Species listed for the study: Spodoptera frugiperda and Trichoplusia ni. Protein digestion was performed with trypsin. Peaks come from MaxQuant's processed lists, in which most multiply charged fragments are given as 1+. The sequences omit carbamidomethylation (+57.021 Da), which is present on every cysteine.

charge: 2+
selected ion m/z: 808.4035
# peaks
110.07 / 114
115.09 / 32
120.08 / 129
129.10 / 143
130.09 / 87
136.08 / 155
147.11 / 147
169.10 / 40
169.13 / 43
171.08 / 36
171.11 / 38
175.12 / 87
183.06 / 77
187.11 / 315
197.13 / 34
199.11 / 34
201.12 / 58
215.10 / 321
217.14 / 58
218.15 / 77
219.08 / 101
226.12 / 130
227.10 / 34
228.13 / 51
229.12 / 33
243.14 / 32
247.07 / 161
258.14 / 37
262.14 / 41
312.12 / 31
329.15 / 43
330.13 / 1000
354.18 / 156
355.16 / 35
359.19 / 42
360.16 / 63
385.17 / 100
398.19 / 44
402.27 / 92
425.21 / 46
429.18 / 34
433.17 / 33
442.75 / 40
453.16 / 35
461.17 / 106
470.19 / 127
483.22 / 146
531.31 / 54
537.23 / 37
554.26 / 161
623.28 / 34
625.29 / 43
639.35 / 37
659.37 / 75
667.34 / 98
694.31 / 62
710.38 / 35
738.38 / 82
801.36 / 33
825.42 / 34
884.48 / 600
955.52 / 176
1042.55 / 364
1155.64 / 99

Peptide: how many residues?
The peptide has 15 residues.

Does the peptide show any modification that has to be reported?
None to report.

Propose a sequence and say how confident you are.
DVDMLSAPQQEALAK
Confidence: high

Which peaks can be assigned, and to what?
y1 147.11; y2 218.15; y4 402.27; y5 531.31; y6 659.37; y8 884.48; y8++ 442.75; y9 955.52; y10 1042.55; y11 1155.64; b2 215.10; b3 330.13; b4 461.17; y1-H2O 129.10; y1-NH3 130.09; y2-NH3 201.12; b3-H2O 312.12; a2 187.11; a4 433.17; int AP 169.10; int DM-CO 219.08; int PQ 226.12; int DM 247.07; int QEA 329.15; int PQQ 354.18; int DML 360.16; int PQQE 483.22; int PQQEA 554.26; int PQQEAL 667.34